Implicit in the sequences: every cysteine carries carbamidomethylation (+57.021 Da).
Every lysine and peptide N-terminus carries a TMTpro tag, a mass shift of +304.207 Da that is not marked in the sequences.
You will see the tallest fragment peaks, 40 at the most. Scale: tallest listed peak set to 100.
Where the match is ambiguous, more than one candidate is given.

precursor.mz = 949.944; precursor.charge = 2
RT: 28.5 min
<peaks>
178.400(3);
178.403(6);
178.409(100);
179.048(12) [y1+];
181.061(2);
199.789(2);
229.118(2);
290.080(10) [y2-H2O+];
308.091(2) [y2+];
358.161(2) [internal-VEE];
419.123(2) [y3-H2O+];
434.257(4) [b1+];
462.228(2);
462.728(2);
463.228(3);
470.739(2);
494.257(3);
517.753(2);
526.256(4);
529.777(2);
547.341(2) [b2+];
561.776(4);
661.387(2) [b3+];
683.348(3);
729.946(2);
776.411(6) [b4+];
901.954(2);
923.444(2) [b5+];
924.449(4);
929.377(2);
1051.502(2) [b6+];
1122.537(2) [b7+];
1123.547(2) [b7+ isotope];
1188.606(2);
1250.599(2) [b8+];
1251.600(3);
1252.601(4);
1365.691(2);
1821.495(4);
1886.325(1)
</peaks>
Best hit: ELNDM[+15.9949]QAQLVEEC
Confidence: 99%
PTMs: oxidation on M5
Elemental formula: C71[13C]7H128N18[15N]2O30S2
Calculated monoisotopic mass: 1897.8722 Da
Bonds covered: 10 of 12
From protein: Rho-associated protein kinase 1 (ROCK1, Q13464)
Species: Homo sapiens
Peptide ends: one end was not made by the enzyme
Stretches of unproven order: L9-E11

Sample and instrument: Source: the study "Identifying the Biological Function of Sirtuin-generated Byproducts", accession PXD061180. Sample: Homo sapiens. Experimental condition: strain: HCT116; material: cell lysate; extract: soluble fraction after 48-58 °C heat gradient; multiplexed treatments: water control, O-acetyl-ADP-ribose, ADP-ribose, nicotinamide, NAD, AMP (1 mM each). Proteolysis: trypsin. Spectra were acquired by HCD fragmentation; the instrument was Orbitrap Fusion Lumos.